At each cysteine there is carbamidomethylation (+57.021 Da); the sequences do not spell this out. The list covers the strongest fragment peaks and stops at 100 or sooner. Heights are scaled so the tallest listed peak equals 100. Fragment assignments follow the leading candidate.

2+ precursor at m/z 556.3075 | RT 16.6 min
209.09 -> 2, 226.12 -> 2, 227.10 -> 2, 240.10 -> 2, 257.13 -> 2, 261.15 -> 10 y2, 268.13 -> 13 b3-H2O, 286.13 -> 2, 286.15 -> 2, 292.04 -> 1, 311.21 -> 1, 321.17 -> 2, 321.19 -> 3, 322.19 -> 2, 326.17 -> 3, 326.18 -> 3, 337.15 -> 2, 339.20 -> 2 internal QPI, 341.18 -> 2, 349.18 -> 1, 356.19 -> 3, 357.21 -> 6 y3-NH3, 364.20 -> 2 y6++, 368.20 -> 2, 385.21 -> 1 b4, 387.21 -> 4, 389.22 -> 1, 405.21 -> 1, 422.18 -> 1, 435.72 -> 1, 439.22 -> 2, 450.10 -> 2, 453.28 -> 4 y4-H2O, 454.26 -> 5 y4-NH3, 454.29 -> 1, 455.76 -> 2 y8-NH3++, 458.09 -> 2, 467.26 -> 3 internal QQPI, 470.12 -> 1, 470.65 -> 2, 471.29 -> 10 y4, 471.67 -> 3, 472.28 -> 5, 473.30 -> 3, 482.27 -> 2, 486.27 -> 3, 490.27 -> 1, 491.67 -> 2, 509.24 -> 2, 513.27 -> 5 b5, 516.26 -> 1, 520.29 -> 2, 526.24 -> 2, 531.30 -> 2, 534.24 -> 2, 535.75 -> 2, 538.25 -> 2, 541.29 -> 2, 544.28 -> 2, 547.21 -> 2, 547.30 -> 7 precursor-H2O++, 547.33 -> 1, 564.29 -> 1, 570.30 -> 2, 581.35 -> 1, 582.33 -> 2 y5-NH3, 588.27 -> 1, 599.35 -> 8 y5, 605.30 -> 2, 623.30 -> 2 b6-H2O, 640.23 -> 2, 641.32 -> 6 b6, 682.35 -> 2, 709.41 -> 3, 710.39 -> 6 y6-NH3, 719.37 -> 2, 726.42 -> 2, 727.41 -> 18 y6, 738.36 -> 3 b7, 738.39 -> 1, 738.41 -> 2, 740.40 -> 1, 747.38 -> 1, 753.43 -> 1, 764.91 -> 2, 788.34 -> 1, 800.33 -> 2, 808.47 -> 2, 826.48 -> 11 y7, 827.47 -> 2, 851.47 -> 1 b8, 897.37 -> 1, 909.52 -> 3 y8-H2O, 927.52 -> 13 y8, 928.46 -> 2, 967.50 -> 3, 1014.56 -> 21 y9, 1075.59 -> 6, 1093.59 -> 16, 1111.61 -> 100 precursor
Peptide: PSTVQQPINK, 99%
Modified residues: none | Precursor mass error: -2.6 ppm | Bonds covered: 8 of 9 | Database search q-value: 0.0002 | Protein match: Valine--tRNA ligase (valS, Q9A8N3) | Protein positions: 622-631 | Species: Caulobacter vibrioides | Precursor neutral mass: 1110.600 Da | Peptide ends: one end was not made by the enzyme | Order taken from the database: N9-K10

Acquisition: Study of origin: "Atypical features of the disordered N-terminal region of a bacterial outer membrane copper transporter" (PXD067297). The sample analysed here came from Caulobacter vibrioides NA1000. Recorded for this sample: strain: NA1000; medium: PYE. The proteins had been digested by trypsin. The instrument used was timsTOF Pro.